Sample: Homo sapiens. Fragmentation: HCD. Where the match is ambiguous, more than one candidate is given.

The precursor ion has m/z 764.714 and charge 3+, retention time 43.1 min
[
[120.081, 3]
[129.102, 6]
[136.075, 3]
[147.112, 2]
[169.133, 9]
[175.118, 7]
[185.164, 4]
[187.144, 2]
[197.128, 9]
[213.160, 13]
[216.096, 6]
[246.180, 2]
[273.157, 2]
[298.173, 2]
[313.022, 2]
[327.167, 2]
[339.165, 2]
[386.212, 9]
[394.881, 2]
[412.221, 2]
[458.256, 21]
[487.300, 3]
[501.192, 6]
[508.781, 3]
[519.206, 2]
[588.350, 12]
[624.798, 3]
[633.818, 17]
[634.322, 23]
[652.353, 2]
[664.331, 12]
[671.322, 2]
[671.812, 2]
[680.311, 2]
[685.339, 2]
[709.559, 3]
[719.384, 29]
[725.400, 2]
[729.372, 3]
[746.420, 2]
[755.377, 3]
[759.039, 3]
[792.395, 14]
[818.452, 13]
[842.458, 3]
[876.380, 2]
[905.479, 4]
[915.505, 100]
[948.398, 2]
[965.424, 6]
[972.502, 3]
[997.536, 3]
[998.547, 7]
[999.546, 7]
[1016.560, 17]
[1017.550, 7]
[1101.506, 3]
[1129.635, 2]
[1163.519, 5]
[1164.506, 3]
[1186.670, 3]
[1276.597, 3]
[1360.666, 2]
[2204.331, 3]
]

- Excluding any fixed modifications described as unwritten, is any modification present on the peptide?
  Nope.

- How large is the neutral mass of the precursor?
  (m/z − 1.00728) × 3 = 2291.120 Da.

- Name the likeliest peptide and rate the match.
  TNKENMETGTGLTPVMTQALR - 0.99

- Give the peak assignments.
  int(PV-28) = 169.133; y1 = 175.118; int(PV) = 197.128; b2 = 216.096; int(TPV) = 298.173; b3-17 = 327.167; y8(2+) = 458.256; y4 = 487.300; y9(2+) = 508.781; y5 = 588.350; b13-18(2+) = 680.311; y6 = 719.384; p-17(3+) = 759.039; y7 = 818.452; y8 = 915.505; b8 = 948.398; y9-18 = 998.547; y9-17 = 999.546; y9 = 1016.560; y10 = 1129.635; b11 = 1163.519; y11 = 1186.670; b12 = 1276.597

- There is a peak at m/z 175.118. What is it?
  It is y1 at m/z 175.118: the last residue (R), charge 1+.

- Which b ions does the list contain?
  b2, b8, b11 and b12.

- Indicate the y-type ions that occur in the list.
  y1, y4, y5, y6, y7, y8, y9, y10 and y11.